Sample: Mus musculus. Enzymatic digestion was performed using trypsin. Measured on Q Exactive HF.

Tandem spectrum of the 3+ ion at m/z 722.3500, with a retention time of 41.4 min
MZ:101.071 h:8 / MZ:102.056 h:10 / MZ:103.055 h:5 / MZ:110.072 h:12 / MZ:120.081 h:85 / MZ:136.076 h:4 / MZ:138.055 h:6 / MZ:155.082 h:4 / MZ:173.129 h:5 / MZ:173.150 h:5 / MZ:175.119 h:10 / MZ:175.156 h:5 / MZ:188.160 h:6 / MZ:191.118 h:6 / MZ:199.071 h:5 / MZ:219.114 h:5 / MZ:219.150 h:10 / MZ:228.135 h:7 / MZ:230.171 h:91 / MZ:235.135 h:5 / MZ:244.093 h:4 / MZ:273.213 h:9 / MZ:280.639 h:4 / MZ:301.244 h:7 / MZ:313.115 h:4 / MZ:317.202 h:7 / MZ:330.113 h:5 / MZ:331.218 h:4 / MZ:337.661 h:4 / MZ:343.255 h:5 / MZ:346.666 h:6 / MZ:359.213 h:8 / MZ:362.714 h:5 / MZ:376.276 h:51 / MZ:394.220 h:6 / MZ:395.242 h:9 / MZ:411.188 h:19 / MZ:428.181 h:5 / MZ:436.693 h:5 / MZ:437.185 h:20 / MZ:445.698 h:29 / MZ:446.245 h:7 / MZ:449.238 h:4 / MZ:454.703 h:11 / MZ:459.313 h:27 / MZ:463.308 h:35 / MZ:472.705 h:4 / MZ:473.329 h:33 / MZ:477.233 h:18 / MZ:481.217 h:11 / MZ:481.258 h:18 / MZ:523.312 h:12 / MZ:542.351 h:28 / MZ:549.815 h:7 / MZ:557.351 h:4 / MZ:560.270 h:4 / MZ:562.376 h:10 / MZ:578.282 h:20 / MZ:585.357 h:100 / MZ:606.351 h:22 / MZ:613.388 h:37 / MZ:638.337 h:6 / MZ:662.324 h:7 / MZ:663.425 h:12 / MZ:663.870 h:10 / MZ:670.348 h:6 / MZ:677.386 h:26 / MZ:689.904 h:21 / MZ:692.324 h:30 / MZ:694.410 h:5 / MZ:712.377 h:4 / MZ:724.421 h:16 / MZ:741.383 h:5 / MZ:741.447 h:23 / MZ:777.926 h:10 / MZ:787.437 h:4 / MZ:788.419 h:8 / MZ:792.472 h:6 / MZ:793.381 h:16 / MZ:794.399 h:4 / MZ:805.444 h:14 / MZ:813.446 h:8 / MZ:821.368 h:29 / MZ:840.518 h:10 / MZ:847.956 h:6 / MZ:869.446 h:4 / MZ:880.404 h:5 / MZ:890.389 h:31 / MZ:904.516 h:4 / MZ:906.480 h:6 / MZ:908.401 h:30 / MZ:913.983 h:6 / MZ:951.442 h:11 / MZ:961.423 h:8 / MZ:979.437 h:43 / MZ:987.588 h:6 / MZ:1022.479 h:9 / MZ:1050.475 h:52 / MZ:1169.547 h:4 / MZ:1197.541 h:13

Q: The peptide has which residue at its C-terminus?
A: Lysine, i.e. K.

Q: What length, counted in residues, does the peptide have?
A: It contains 15 residues.

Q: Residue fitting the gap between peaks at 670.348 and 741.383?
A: Between the peaks lies a gap of 71.035, matching alanine (A), for which the residue mass is 71.037.

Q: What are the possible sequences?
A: [TMT6plex]-SC[Carbamidomethyl]TNESAAFVQAM[Oxidation]M[Oxidation]K[TMT6plex]
ID confidence: 90%
Close rivals: none found

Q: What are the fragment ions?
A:
Q immonium	101.07
E immonium	102.06
F immonium	120.08
tag ion	230.17
b1	317.20
y1	376.28
a2	449.24
y2-CH4SO	459.31
b2	477.23
y2	523.31
b3-H2O	560.27
b3	578.28
y3-CH4SO	606.35
y3	670.35
y4-CH4SO	677.39
b4	692.32
y4	741.38
y5-CH4SO	805.44
b5	821.37
y5	869.45
a6	880.40
b6-H2O	890.39
y6-CH4SO	904.52
b6	908.40
a7	951.44
b7-H2O	961.42
b7	979.44
a8	1022.48
b8	1050.48
a9	1169.55
b9	1197.54

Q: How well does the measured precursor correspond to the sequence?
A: Referenced to the computed m/z of 722.3529, the error is -4.0 ppm.

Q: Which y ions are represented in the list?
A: y1, y2, y3, y4 and y5.

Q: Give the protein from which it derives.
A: Carnitine O-palmitoyltransferase 1, muscle isoform (Cpt1b, Q924X2), residues 607 to 621.